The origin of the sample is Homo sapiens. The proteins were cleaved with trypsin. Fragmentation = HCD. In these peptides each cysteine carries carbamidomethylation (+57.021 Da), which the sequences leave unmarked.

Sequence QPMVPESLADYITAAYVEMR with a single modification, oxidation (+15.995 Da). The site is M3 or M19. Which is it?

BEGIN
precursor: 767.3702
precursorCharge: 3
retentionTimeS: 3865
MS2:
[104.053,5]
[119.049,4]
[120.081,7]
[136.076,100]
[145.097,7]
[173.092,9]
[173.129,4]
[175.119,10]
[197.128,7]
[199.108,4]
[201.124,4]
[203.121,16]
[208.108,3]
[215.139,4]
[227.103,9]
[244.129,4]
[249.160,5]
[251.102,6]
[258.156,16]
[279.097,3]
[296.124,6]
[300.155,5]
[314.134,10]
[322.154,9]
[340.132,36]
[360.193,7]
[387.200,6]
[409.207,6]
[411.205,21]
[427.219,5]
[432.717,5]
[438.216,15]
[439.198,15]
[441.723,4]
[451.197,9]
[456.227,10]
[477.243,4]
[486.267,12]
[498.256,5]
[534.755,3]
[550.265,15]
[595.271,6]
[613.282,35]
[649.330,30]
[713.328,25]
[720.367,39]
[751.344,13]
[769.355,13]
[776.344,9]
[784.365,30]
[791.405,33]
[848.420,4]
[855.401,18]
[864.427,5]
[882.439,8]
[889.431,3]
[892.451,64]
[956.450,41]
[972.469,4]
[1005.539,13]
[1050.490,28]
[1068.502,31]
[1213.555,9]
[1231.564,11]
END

QPMVPESLADYITAAYVEM[+15.9949]R, with M19 as the site. Localization to M19 is in line with y6 at 784.365, y8 at 956.450 and b10 at 1068.502; localization to M3 is not.

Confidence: very high, 99%
Peak annotations: {"104.053": "M immonium", "136.076": "Y immonium", "145.097": "internal TA-CO", "173.092": "internal TA", "173.129": "internal SL-CO", "175.119": "y1", "197.128": "internal VP", "199.108": "internal PE-CO", "201.124": "internal SL", "208.108": "b2-H2O", "215.139": "internal IT", "227.103": "internal PE", "244.129": "internal TAA", "251.102": "internal DY-CO", "258.156": "y2-CH4SO", "279.097": "internal DY", "296.124": "internal PES-H2O", "300.155": "internal LAD", "314.134": "internal PES", "322.154": "y2", "340.132": "b3-NH3", "387.200": "y3-CH4SO", "427.219": "internal PESL", "438.216": "b4-H2O", "439.198": "b4-NH3", "451.197": "y3", "456.227": "b4", "486.267": "y4-CH4SO", "498.256": "internal PESLA", "550.265": "y4", "613.282": "internal PESLAD", "649.330": "y5-CH4SO", "713.328": "y5", "720.367": "y6-CH4SO", "751.344": "b7-H2O", "769.355": "b7", "784.365": "y6", "791.405": "y7-CH4SO", "855.401": "y7", "864.427": "b8-H2O", "882.439": "b8", "892.451": "y8-CH4SO", "956.450": "y8", "972.469": "y17 2+", "1005.539": "y9-CH4SO", "1050.490": "b10-H2O", "1068.502": "b10", "1213.555": "b11-H2O", "1231.564": "b11"}